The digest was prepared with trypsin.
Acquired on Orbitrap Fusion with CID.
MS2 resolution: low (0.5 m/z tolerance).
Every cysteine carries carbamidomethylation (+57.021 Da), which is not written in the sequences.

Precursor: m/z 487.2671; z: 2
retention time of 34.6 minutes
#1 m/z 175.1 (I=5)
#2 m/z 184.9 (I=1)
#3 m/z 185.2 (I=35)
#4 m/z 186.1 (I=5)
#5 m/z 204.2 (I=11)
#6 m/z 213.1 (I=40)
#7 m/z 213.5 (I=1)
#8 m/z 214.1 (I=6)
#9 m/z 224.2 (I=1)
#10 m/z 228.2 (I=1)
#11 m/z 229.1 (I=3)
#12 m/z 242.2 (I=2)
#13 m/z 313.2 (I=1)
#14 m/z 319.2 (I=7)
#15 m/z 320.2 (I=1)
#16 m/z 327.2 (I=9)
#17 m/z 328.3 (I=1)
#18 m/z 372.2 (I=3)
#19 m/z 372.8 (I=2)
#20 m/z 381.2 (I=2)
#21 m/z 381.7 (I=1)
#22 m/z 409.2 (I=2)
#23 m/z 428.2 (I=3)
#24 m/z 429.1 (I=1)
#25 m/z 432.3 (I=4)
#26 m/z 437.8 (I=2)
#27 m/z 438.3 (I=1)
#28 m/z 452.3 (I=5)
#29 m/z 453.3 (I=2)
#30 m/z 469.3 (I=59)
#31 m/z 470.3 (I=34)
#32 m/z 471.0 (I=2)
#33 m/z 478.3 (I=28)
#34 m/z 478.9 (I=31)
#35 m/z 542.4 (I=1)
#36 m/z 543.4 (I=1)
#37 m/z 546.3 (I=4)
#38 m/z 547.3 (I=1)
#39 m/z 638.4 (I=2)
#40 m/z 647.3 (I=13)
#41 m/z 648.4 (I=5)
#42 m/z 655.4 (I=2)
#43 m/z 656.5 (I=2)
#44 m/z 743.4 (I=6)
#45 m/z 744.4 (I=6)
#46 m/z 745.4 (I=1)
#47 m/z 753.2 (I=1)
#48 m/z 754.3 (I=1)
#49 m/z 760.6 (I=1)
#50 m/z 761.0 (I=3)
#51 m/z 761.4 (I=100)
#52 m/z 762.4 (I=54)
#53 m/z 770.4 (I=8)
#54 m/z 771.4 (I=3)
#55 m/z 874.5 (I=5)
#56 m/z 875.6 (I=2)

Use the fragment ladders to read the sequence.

At charge 2+, a precursor m/z of 487.2671 gives a neutral mass of 972.520 Da.

y series, C-terminal end first, starting from the mass of water plus a proton (19.018):
y2 204.2: +185.2 = perhaps A + N, or G + K/Q (order unknown)
y3 319.2: +115.0 = D
y4 432.3: +113.1 = L/I
y5 546.3: +114.0 = N
y6 647.3: +101.0 = T
y7 761.4: +114.1 = N
y8 874.5: +113.1 = L/I
Intact peptide (MH+) less the final y ion: 99.0 = V

b ladder as read from the N-terminus, with a proton (1.007) as the base:
b2 213.1: +212.1 = perhaps D + P, or L/I + V (order unknown)
b3 327.2: +114.1 = N
b4 428.2: +101.0 = T
b6 655.4: +227.2 = perhaps A + R, or K/Q + V, or L/I + N (order unknown)
b7 770.4: +115.0 = D
Delta (MH+ - H2O - last b): 185.1 = perhaps A + N, or G + K/Q (order unknown)

That gives VLNTNLD{185.2}; these steps do not settle the rest. Any L could be I.

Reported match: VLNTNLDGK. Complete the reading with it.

185.2 = GK (calculated 185.116)
Its calculated mass is 972.524 Da, and the precursor gives 972.520.

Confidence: 0.99
Marked peaks: 761.4 is y(7) | 762.4 is y(7) isotope | 213.1 is b(2) | 185.2 is a(2) | 478.3 is precursor-18^2+ | 647.3 is y(6) | 204.2 is y(2) | 327.2 is b(3) | 770.4 is b(7) | 319.2 is y(3) | 743.4 is y(7)-18 | 648.4 is y(6) isotope | 874.5 is y(8) | 546.3 is y(5) | 432.3 is y(4) | 771.4 is b(7) isotope | 428.2 is b(4) | 638.4 is b(6)-17 | 875.6 is y(8) isotope | 437.8 is y(8)^2+ | 655.4 is b(6) | 547.3 is y(5) isotope